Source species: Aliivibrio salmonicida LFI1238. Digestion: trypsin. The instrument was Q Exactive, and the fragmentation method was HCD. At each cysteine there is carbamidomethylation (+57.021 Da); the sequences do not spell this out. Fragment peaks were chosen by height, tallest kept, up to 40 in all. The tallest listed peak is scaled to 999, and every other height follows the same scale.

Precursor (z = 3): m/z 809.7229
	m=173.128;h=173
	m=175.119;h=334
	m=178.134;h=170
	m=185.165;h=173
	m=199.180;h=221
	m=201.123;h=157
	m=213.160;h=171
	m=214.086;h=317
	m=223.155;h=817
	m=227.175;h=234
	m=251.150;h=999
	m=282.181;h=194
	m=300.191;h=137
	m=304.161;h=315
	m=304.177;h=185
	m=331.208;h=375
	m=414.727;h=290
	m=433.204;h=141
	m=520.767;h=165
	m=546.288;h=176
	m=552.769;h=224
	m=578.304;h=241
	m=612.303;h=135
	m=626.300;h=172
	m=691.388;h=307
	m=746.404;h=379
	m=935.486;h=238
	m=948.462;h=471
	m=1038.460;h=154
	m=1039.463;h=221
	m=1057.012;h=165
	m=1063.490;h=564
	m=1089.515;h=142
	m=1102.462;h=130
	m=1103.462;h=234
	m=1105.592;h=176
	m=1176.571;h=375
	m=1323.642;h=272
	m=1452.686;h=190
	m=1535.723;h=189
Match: HLAQQLHM(ox)EFLDSDTVIEER (prob. 99%)
Modified residues: oxidation on M8
Formula: C104H163N29O36S
Theoretical neutral mass: 2426.1536 Da
Cleavages seen: 14 of 19
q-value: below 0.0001
Source protein: Shikimate kinase (aroK, B6EM43)
Organism: Aliivibrio salmonicida
Observed mass: 2426.147 Da
Order taken from the database: H1-L2, A3-Q5, S13-D14, T15-V16
Annotation: 173.128 is int(TV-28) | 175.119 is y1 | 185.165 is int(VI-28) | 201.123 is int(TV) | 213.160 is int(VI) | 223.155 is a2 | 251.150 is b2 | 304.161 is y2 | 304.177 is b3-18 | 414.727 is b7^2 | 433.204 is y3 | 546.288 is y4 | 552.769 is b9^2 | 578.304 is b5 | 626.300 is b10^2 | 691.388 is b6 | 746.404 is y6 | 948.462 is y8 | 1063.490 is y9 | 1176.571 is y10 | 1323.642 is y11 | 1452.686 is y12 | 1535.723 is y13-64